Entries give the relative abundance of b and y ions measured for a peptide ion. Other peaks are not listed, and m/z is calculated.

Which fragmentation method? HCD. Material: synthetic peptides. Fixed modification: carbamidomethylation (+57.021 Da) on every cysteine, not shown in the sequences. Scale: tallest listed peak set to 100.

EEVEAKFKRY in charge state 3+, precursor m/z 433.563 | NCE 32
- 182.081 | 10 [y1+]
- 259.092 | 7 [b2+]
- 307.176 | 5 [y4++]
- 338.182 | 19 [y2+]
- 358.161 | 2 [b3+]
- 371.224 | 41 [y5++]
- 406.742 | 94 [y6++]
- 466.277 | 42 [y3+]
- 471.264 | 72 [y7++]
- 520.798 | 59 [y8++]
- 559.304 | 2 [b9++]
- 585.319 | 7 [y9++]
- 613.346 | 100 [y4+]
- 741.441 | 23 [y5+]
- 812.478 | 27 [y6+]
- 941.520 | 9 [y7+]

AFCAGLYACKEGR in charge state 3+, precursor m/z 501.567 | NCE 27
- 175.119 | 3 [y1+]
- 219.113 | 11 [b2+]
- 232.140 | 4 [y2+]
- 360.677 | 2 [y6++]
- 361.183 | 3 [y3+]
- 379.143 | 7 [b3+]
- 442.208 | 10 [y7++]
- 489.278 | 3 [y4+]
- 498.750 | 2 [y8++]
- 527.261 | 27 [y9++]
- 562.779 | 50 [y10++]
- 636.281 | 1 [b11++]
- 642.795 | 100 [y11++]
- 649.309 | 6 [y5+]
- 716.329 | 5 [y12++]
- 720.346 | 14 [y6+]
- 883.409 | 16 [y7+]
- 996.493 | 2 [y8+]
- 1053.515 | 7 [y9+]

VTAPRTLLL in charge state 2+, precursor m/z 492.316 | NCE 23
- 132.102 | 100 [y1+]
- 201.123 | 24 [b2+]
- 245.186 | 41 [y2+]
- 370.227 | 27 [b7++]
- 426.769 | 46 [b8++]
- 626.362 | 12 [b6+]
- 712.472 | 34 [y6+]
- 739.446 | 54 [b7+]
- 783.509 | 39 [y7+]
- 852.530 | 50 [b8+]
- 884.556 | 24 [y8+]

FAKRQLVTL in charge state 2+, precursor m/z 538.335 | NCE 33
- 132.102 | 18 [y1+]
- 219.113 | 19 [b2+]
- 233.150 | 94 [y2+]
- 316.187 | 4 [b5++]
- 332.218 | 3 [y3+]
- 372.729 | 26 [b6++]
- 422.264 | 51 [b7++]
- 429.282 | 11 [y7++]
- 464.801 | 9 [y8++]
- 472.787 | 28 [b8++]
- 503.309 | 9 [b4+]
- 631.367 | 13 [b5+]
- 729.462 | 12 [y6+]
- 744.452 | 44 [b6+]
- 843.520 | 100 [b7+]
- 857.557 | 23 [y7+]
- 928.594 | 10 [y8+]
- 944.568 | 9 [b8+]

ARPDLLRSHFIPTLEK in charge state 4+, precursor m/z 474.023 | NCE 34
- 147.113 | 7 [y1+]
- 228.146 | 3 [b2+]
- 276.155 | 6 [y2+]
- 277.158 | 1 [b5++]
- 294.174 | 16 [y5++]
- 349.533 | 4 [b9+++]
- 350.716 | 1 [y6++]
- 389.239 | 11 [y3+]
- 398.556 | 2 [b10+++]
- 411.751 | 2 [b7++]
- 436.251 | 1 [b11+++]
- 440.225 | 8 [b4+]
- 455.267 | 3 [b8++]
- 490.287 | 9 [y4+]
- 502.284 | 1 [b13+++]
- 523.796 | 100 [b9++]
- 553.309 | 1 [b5+]
- 587.340 | 43 [y5+]
- 597.331 | 58 [b10++]
- 653.873 | 11 [b11++]
- 670.888 | 1 [y11++]
- 700.424 | 2 [y6+]
- 702.399 | 1 [b12++]
- 727.430 | 1 [y12++]
- 752.923 | 2 [b13++]
- 809.465 | 1 [b14++]
- 847.492 | 1 [y7+]
- 909.526 | 1 [b8+]